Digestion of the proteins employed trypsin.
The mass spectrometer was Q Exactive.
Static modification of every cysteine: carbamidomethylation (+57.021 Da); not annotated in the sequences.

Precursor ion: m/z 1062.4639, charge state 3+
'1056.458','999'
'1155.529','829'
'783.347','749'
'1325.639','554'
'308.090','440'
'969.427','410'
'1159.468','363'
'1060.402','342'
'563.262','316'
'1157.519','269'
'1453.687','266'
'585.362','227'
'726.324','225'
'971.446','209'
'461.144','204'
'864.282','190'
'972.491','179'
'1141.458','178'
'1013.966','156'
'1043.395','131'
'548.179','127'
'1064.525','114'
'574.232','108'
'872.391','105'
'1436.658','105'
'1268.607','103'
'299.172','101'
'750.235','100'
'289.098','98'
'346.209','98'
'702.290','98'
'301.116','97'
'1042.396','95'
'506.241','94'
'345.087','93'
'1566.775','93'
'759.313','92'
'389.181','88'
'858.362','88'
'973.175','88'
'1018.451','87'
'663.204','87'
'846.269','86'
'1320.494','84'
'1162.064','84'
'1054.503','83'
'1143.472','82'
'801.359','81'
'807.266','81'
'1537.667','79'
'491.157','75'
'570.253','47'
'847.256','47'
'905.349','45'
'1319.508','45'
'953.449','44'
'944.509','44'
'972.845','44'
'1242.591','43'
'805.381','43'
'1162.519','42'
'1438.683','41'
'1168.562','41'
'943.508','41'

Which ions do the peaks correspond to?
m/z 346.209: y3
m/z 506.241: y4
m/z 563.262: y5
m/z 726.324: y6
m/z 783.347: y7
m/z 969.427: y8
m/z 1056.458: y9
m/z 1155.529: y10
m/z 1268.607: y11
m/z 1325.639: y12
m/z 1453.687: y13
m/z 1566.775: y14
m/z 1013.966: y18^2
m/z 491.157: b4
m/z 548.179: b5
m/z 663.204: b6
m/z 750.235: b7
m/z 807.266: b8
m/z 864.282: b9
m/z 1060.402: b11
m/z 1159.468: b12
m/z 1319.508: b13
m/z 1436.658: y13-NH3
m/z 345.087: b3-H2O
m/z 846.269: b9-H2O
m/z 847.256: b9-NH3
m/z 1042.396: b11-H2O
m/z 1141.458: b12-H2O
m/z 289.098: internal CQ
m/z 299.172: internal LQG
m/z 301.116: internal QGD
m/z 461.144: internal CQGD

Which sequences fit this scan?
DSCQGDSGGPVVCNGELQGIVSWGYGCAQK (99%)

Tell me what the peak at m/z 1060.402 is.
m/z 1060.402 is labelled b11, which refers to the first 11 residues (DSCQGDSGGPV), charge 1+.

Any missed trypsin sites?
None were missed.